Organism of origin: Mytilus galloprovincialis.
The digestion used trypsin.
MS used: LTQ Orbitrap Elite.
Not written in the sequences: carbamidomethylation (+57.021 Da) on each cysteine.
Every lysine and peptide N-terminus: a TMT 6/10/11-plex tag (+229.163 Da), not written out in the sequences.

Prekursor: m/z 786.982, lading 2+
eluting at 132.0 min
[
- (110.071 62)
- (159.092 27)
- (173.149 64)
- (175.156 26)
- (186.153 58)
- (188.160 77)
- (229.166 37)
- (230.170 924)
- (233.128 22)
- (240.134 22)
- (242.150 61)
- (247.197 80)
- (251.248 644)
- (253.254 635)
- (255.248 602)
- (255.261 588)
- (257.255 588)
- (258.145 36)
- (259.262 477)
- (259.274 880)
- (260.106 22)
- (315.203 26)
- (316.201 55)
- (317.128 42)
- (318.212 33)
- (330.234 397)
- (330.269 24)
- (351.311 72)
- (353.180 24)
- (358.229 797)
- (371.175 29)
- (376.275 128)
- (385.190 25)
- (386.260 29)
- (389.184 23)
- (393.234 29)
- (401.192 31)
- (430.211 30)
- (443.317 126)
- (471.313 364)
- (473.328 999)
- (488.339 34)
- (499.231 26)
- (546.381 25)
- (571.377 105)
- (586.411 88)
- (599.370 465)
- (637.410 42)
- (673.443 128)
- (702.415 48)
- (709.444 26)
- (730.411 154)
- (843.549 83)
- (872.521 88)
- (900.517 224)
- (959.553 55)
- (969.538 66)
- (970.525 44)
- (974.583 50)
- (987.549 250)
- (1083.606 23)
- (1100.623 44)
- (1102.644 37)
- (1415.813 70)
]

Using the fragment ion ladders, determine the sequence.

Precursor at m/z 786.982 and 2+, hence neutral mass 1571.949 Da.

Take water plus a proton (19.018) as the start and read the y series from the C-terminus:
y1 376.275: +357.257 = K(+229.16)
y2 473.328: +97.053 = P
y3 586.411: +113.083 = L/I
y4 673.443: +87.032 = S
y6 843.549: +170.106 = a gap that could be A + V, or G + L/I
y7 974.583: +131.034 = M
y8 1102.644: +128.061 = Q
Whole peptide (MH+) minus the last y ion: 470.31 = a gap that could be L/I + Q, after taking off the terminal +229.16

b-ion ladder, read starting at the N-terminus, from a single proton (1.007):
b1 358.229: +357.222 = Q with the terminal +229.16
b2 471.313: +113.084 = L/I
b3 599.370: +128.057 = Q
b4 730.411: +131.041 = M
b6 900.517: +170.106 = a gap that could be A + V, or G + L/I
b7 987.549: +87.032 = S
b8 1100.623: +113.074 = L/I
From the last b ion to the whole peptide (MH+, less water): 454.32 = a gap that could be K(+229.16) + P

Combined: QLQM<gap 170.106>SLPK. These steps give only the mass of each gap. I and L are not distinguished.

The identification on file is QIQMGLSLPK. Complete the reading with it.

Gap 170.106 -> GL (170.106)
Calculated mass 1571.947 Da; observed 1571.949 Da.

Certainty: 0.99
Ion assignments: 376.275 [y1] | 473.328 [y2] | 586.411 [y3] | 673.443 [y4] | 843.549 [y6] | 974.583 [y7] | 1102.644 [y8] | 358.229 [b1] | 471.313 [b2] | 599.370 [b3] | 730.411 [b4] | 900.517 [b6] | 987.549 [b7] | 1100.623 [b8] | 969.538 [b7-H2O] | 970.525 [b7-NH3] | 1083.606 [b8-NH3] | 330.234 [a1] | 443.317 [a2] | 571.377 [a3] | 702.415 [a4] | 872.521 [a6] | 959.553 [a7] | 240.134 [int(GLS-H2O)] | 242.150 [int(IQ)] | 258.145 [int(GLS)] | 260.106 [int(QM)] | 317.128 [int(QMG)] | 389.184 [int(MGLS)] | 430.211 [int(IQMG)] | 230.170 [intact tag]